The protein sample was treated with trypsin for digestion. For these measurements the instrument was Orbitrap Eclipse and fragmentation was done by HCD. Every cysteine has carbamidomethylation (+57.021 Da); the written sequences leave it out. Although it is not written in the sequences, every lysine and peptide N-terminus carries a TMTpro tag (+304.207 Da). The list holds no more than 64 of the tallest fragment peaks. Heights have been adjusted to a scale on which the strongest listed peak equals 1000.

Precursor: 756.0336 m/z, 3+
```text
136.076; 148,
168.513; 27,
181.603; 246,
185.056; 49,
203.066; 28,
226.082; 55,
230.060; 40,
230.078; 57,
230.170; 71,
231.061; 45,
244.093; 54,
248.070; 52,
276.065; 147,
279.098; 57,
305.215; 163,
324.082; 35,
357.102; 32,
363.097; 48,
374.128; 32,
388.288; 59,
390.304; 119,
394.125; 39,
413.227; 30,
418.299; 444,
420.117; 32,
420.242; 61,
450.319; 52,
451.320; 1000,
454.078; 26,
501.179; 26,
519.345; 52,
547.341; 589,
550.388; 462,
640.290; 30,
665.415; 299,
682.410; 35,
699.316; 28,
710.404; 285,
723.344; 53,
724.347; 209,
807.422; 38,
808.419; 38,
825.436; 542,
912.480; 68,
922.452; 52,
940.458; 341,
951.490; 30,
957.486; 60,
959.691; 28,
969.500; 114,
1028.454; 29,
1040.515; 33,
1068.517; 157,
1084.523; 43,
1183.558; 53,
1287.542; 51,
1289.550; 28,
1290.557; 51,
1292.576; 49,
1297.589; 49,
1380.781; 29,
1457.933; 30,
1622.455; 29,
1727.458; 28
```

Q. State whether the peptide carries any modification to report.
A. No modifications to list.

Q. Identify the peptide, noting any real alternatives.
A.
- IEYDDQNDGSCDVK, very high

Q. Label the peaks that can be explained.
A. 451.320 [y1] | 547.341 [b2] | 825.436 [b4] | 550.388 [y2] | 418.299 [b1] | 940.458 [b5] | 665.415 [y3] | 710.404 [b3] | 305.215 [tag ion] | 1068.517 [b6] | 136.076 [imm(Y)] | 276.065 [internal CD] | 390.304 [a1] | 969.500 [y6] | 912.480 [y5] | 279.098 [internal YD] | 230.078 [internal ND] | 244.093 [internal DQ] | 248.070 [internal SC] | 519.345 [a2] | 922.452 [b5-H2O] | 1297.589 [b8] | 363.097 [internal SCD] | 231.061 [internal DD] | 1084.523 [y7] | 230.060 [internal SC-H2O] | 394.125 [internal YDD] | 808.419 [y4-NH3] | 807.422 [b4-H2O] | 682.410 [a3] | 420.117 [internal DGSC] | 374.128 [internal NDGS] | 951.490 [y6-H2O] | 413.227 [y4++] | 203.066 [internal DD-CO]

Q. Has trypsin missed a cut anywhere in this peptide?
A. It has none.

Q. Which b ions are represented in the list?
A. b1, b2, b3, b4, b5, b6 and b8.